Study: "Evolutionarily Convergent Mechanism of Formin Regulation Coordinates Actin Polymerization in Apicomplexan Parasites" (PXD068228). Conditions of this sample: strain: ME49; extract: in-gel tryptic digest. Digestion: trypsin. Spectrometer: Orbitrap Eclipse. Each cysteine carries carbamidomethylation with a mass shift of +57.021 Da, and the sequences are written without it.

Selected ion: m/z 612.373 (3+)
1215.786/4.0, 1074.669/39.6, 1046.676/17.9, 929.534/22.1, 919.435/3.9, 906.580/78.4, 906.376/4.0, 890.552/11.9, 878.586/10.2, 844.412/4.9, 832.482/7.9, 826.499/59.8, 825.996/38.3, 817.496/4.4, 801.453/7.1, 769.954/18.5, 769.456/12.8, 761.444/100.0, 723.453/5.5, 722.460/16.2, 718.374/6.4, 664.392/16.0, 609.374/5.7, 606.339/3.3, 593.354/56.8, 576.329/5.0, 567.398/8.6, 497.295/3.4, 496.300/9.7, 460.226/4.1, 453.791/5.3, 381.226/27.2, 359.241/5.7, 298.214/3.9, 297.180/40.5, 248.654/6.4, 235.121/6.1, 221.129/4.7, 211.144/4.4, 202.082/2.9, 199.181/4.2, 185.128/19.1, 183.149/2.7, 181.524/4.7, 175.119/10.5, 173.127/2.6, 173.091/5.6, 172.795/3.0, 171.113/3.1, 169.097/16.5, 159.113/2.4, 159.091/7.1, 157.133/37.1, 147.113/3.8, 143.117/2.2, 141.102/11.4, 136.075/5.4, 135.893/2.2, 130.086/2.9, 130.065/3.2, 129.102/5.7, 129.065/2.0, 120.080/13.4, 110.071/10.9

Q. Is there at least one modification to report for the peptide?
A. Negative.

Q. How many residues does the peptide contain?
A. 17 residues in total.

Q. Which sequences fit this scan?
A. AILLRPLEPAPAPHLAR (99%)

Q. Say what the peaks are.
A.
| m/z | ion |
|---|---|
| 175.119 | y1 |
| 359.241 | y3 |
| 496.300 | y4 |
| 248.654 | y4(2+) |
| 593.354 | y5 |
| 297.180 | y5(2+) |
| 664.392 | y6 |
| 761.444 | y7 |
| 381.226 | y7(2+) |
| 832.482 | y8 |
| 929.534 | y9 |
| 769.456 | y14(2+) |
| 825.996 | y15(2+) |
| 185.128 | b2 |
| 298.214 | b3 |
| 567.398 | b5 |
| 906.580 | b8 |
| 453.791 | b8(2+) |
| 1074.669 | b10 |
| 576.329 | y5-17 |
| 157.133 | a2 |
| 878.586 | a8 |
| 1046.676 | a10 |
| 141.102 | internal PA-28 |
| 169.097 | internal PA |
| 183.149 | internal PL-28 |
| 211.144 | internal PL |
| 235.121 | internal PH |
| 110.071 | imm. H |
| 769.954 | y14(2+)+i |
| 826.499 | y15(2+)+i |

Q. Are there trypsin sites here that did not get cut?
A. None were missed.

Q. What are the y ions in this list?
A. y1, y3, y4, y5, y6, y7, y8, y9, y14 and y15.

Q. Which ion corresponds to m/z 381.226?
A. Assignment for m/z 381.226: y7(2+), i.e. the last 7 residues (PAPHLAR), charge 2+.